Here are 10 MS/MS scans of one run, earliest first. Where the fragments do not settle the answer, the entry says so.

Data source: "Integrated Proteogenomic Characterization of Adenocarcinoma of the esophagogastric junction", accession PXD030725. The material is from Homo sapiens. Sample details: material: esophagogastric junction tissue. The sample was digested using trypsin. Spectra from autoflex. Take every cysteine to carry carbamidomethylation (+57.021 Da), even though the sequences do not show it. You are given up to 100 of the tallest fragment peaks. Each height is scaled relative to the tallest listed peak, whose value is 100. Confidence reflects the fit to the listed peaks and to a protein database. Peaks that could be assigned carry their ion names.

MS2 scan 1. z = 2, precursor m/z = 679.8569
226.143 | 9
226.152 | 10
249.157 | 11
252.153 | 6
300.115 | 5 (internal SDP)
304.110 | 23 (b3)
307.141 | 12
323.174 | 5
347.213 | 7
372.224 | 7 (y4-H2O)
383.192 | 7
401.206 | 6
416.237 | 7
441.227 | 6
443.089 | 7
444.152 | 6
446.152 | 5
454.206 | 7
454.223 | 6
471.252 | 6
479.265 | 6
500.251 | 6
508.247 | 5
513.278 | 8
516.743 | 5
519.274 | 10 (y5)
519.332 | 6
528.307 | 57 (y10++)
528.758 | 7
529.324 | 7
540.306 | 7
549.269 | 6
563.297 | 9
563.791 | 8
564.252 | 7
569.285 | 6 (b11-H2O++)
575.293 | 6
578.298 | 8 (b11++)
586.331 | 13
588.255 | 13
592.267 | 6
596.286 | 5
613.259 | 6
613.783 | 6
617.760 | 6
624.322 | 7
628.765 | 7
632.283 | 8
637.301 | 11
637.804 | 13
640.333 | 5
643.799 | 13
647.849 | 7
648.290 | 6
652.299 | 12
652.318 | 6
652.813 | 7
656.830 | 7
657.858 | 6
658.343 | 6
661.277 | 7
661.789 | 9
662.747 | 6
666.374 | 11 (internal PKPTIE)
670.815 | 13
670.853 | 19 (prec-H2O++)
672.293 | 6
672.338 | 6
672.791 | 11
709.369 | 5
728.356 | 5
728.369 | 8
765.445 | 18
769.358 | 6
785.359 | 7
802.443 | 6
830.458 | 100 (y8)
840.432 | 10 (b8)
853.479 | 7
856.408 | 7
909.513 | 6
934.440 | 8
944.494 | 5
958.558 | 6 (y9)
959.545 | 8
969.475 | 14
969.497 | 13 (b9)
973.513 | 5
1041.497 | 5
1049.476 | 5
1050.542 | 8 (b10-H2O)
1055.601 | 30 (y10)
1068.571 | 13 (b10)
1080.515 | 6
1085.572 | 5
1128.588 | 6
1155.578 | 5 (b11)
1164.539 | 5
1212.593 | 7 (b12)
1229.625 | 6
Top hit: TSDPKPTIEVSGK
Match confidence: 0.99
Mods: none
Error: -7.1 ppm
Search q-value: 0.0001
Species: Homo sapiens
Observed mass: 1357.699 Da
Order not fixed by the main ion series: T1-D3, P6-I8

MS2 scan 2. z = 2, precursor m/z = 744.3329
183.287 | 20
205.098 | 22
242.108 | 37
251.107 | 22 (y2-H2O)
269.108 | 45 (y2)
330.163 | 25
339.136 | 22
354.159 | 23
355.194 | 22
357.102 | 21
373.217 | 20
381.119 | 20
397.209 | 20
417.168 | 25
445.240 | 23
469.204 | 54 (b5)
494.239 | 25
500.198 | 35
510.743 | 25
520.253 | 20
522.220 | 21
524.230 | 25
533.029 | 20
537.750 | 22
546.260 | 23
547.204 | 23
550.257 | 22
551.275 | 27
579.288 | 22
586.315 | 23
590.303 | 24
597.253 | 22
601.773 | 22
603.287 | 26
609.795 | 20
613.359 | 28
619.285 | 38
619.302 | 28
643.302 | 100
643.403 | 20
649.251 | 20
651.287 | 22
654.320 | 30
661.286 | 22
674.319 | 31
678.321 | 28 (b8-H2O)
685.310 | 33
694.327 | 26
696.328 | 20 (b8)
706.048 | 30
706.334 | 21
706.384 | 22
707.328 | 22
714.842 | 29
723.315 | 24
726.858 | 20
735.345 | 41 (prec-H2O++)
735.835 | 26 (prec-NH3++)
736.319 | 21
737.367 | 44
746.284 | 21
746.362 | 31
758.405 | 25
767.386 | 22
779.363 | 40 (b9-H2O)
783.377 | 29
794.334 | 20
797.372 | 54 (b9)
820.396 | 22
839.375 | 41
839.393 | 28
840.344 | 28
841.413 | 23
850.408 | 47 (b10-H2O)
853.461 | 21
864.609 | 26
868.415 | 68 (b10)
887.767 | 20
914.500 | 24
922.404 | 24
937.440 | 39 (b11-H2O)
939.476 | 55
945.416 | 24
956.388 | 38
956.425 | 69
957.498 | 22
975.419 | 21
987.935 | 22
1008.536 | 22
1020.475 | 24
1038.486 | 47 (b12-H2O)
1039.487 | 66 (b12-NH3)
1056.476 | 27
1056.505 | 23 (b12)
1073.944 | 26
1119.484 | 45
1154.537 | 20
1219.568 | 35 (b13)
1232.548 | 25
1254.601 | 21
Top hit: AQGPDGGLTASTYSY
Match confidence: 0.75
Observed mass: 1486.651 Da

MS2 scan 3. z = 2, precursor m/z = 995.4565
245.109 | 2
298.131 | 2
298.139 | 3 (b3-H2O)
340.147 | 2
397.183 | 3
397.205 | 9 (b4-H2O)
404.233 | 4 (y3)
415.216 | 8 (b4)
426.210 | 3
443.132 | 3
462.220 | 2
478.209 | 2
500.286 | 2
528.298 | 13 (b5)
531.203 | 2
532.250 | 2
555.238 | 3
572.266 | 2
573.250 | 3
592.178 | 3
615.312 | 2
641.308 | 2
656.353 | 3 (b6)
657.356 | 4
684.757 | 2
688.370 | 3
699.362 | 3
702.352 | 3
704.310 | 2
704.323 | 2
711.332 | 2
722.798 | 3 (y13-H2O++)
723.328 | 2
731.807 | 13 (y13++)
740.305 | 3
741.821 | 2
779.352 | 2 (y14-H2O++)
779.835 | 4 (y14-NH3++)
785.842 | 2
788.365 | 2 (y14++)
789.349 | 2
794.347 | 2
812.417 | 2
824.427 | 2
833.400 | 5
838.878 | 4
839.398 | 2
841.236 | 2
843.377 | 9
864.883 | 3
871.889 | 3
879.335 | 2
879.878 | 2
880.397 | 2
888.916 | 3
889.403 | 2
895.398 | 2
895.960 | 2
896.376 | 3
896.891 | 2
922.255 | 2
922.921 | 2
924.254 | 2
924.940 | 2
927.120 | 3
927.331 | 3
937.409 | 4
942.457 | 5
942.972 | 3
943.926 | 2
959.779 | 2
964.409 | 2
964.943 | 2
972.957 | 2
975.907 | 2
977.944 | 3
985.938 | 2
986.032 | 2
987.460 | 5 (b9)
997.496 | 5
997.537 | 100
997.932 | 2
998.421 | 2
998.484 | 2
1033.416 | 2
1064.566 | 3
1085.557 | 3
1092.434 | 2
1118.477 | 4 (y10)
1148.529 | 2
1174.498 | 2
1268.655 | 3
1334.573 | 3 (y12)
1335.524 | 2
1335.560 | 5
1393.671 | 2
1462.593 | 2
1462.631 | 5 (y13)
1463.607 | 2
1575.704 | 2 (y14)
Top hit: DVTVLQN(deam)TDGNNNEAWAK
Match confidence: 0.55
Observed mass: 1988.898 Da

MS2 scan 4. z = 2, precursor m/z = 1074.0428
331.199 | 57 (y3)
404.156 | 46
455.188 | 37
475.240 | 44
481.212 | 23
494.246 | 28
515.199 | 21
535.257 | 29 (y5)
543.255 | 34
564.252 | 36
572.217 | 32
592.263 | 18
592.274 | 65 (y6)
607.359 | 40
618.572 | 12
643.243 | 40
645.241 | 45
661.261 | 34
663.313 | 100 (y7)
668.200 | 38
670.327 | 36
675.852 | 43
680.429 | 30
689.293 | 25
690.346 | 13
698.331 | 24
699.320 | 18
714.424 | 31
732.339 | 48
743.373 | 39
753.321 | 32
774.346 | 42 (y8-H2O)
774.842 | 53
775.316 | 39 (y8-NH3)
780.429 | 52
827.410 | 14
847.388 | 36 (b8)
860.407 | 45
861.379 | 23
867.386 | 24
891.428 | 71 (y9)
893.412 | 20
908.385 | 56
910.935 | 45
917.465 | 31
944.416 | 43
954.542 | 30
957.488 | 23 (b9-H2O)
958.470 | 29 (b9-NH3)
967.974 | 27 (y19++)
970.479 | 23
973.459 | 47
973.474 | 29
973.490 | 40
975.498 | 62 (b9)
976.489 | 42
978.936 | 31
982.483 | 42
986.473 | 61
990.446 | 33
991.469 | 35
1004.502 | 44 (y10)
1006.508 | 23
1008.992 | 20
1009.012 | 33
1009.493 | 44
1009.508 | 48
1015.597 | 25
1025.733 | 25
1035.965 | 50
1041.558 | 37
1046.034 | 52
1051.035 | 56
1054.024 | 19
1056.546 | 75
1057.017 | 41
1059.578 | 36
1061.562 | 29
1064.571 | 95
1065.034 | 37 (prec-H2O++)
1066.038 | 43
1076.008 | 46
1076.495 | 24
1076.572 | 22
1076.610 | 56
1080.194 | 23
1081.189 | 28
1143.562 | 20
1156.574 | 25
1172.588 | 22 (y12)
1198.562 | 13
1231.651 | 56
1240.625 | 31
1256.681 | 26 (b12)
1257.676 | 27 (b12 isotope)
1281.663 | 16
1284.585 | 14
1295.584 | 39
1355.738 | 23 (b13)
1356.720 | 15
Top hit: VLSVCSSNKPAIVEAGGM(ox)QAL
Match confidence: 0.99
Mods: oxidation on M18
Error: -2.4 ppm
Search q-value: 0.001
Species: Homo sapiens
Observed mass: 2146.071 Da
Order not fixed by the main ion series: V1-L2, S3-N8, P10-A11, G17-M18, Q19-L21

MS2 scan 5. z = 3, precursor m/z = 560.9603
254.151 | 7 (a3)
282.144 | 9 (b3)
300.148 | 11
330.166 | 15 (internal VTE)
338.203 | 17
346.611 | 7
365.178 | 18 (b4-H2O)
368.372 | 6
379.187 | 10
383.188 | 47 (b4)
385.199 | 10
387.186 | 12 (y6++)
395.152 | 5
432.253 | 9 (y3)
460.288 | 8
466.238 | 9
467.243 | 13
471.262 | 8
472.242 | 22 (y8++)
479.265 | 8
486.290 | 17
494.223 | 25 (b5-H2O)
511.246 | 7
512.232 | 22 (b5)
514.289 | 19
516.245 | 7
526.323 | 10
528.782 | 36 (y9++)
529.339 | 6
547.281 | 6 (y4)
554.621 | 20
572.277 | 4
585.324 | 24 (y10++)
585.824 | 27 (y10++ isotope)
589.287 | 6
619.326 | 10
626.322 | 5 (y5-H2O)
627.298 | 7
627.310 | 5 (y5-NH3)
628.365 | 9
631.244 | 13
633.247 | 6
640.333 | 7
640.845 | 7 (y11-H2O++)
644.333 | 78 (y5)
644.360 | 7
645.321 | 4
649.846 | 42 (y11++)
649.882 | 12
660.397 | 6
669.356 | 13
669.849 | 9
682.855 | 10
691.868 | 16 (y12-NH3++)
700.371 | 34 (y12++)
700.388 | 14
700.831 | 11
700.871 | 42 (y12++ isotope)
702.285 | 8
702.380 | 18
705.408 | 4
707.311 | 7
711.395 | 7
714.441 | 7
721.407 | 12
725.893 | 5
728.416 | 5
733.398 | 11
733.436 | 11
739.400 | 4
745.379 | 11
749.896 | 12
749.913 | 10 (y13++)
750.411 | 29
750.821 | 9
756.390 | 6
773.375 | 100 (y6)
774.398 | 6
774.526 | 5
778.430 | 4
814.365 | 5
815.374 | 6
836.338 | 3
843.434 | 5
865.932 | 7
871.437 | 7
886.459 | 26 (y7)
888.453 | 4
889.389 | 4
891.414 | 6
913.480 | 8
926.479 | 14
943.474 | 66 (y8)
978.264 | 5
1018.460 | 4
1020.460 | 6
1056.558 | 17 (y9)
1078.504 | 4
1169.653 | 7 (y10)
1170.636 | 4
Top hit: (pyro)-EAVTEILGIEPDREK
Match confidence: 0.75
Observed mass: 1679.859 Da

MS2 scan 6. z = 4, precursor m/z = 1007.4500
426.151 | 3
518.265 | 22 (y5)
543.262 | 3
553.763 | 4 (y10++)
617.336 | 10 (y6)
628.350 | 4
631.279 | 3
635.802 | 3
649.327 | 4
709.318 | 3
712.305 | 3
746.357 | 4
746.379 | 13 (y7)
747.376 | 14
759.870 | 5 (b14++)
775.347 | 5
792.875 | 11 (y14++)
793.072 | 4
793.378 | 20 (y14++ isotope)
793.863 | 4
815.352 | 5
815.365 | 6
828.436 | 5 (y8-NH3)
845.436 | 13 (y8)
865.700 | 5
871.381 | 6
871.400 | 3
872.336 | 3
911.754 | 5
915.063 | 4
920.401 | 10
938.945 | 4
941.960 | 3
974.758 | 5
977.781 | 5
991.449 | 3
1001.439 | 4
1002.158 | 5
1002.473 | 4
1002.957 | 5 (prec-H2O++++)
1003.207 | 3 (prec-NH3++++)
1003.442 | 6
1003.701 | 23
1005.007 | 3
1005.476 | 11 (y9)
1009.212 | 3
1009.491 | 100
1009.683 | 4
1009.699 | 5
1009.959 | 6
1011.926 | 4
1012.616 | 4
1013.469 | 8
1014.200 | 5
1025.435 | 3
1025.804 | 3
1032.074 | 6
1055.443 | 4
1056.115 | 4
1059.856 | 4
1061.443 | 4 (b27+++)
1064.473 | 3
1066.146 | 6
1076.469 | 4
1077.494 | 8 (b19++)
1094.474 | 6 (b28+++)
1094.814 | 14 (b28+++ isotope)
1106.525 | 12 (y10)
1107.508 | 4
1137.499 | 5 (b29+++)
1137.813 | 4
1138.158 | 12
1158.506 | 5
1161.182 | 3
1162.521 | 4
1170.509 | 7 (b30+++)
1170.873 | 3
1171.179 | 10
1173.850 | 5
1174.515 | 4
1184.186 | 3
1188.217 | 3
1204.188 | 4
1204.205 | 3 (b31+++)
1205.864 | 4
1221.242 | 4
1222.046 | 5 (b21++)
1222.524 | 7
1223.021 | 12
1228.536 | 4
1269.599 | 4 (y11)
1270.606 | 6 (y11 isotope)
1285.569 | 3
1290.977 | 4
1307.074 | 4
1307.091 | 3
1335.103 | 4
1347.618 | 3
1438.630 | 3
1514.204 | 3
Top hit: GINQHVQN(deam)GYHGIVMNNFECEPAFYTCVEVTAGNR
Match confidence: 0.60
Also possible: GIN(deam)QHVQNGYHGIVMNNFECEPAFYTCVEVTAGNR (prob. 0.10)
Observed mass: 4025.771 Da

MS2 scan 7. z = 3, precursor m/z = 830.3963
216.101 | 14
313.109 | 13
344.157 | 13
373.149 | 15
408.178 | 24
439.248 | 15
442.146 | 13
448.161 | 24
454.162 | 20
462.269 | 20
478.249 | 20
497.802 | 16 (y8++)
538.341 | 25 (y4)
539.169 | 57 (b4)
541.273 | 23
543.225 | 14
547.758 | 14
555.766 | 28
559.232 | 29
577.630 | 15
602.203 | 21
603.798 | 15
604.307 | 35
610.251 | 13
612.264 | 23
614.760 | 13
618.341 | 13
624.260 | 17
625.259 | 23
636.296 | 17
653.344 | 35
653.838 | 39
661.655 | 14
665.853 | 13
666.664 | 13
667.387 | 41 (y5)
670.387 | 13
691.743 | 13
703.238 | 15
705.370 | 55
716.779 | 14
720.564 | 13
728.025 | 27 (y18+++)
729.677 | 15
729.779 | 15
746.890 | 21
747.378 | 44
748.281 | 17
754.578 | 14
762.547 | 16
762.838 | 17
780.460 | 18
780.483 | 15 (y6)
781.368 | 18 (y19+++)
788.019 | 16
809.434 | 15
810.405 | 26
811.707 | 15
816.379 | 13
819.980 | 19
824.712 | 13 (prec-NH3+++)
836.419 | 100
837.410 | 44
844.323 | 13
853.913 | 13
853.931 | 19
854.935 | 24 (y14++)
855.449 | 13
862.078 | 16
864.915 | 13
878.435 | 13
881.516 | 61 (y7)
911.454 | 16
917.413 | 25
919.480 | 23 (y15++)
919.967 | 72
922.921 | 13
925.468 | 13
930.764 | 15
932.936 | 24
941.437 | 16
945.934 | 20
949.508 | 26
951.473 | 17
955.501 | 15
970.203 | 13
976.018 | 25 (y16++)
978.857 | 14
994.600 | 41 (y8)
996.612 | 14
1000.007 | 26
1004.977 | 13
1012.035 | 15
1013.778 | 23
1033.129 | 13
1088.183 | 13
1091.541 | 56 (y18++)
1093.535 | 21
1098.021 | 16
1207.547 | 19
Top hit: FCCAIEDQDNELITLEIIHR
Match confidence: 0.90
Mods: only the fixed ones
Error: -2.2 ppm
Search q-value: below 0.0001
Species: Homo sapiens
Observed mass: 2488.167 Da
Order not fixed by the main ion series: C3-A4, D7-L12, I17-R20

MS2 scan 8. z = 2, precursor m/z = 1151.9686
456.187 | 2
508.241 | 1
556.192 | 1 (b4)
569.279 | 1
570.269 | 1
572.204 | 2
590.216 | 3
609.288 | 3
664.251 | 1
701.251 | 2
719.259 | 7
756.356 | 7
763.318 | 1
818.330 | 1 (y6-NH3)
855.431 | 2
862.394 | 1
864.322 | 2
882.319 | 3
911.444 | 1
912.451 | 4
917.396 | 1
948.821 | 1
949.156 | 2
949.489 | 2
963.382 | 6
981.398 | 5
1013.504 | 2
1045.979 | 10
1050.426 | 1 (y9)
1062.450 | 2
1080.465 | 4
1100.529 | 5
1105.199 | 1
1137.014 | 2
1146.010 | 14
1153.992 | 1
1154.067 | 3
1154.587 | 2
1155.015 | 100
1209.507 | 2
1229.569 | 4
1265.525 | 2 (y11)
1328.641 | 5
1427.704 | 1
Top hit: YTCMFTYASQGGTNEQWQM
Match confidence: 0.60
Observed mass: 2301.923 Da

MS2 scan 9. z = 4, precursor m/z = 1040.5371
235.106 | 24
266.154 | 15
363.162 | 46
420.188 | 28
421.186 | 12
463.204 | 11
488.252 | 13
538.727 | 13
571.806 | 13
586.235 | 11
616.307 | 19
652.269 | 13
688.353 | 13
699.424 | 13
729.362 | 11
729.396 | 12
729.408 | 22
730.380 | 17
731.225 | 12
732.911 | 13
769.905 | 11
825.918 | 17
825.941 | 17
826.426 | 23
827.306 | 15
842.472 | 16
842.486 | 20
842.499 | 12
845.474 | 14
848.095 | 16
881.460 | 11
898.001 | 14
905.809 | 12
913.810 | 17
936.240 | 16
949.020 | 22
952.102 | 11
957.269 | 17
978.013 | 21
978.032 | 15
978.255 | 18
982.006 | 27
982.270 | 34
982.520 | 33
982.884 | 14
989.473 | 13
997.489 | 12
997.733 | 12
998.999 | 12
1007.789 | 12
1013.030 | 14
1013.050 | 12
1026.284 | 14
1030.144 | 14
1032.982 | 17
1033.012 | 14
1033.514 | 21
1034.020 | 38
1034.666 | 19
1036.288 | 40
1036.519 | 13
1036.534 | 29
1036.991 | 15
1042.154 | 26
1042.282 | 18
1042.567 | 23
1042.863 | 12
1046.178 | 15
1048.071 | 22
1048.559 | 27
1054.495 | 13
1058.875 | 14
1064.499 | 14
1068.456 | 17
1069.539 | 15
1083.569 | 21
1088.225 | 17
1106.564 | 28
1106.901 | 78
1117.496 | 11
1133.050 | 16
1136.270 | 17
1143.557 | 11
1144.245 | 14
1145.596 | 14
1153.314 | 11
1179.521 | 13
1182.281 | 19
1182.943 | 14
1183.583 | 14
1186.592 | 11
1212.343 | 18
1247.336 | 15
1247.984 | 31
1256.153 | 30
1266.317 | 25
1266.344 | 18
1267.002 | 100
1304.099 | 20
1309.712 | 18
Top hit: no confident match
Observed mass: 4158.119 Da

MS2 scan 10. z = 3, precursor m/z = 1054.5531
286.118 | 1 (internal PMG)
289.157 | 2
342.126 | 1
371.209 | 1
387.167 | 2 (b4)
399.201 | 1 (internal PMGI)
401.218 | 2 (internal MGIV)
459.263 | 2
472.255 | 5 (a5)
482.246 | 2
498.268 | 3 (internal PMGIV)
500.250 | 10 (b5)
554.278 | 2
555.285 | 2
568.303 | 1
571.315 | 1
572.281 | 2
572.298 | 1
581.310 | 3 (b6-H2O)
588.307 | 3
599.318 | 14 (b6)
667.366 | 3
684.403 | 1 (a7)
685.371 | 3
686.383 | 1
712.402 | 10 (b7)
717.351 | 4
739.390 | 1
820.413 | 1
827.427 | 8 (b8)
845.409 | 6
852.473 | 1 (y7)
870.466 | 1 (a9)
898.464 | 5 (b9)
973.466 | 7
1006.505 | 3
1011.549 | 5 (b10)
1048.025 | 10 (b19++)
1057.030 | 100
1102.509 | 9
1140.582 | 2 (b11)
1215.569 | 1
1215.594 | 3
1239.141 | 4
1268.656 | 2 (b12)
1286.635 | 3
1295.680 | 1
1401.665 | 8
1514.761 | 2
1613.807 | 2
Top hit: TPMGIVLDALEQQEEGINRLTDYISKVK at M+1
Match confidence: 0.80
Also possible: TPMGIVLDALEQQEEGIN(deam)RLTDYISKVK (prob. 0.05)
Species: Homo sapiens
Observed mass: 3160.637 Da (M+1 peak)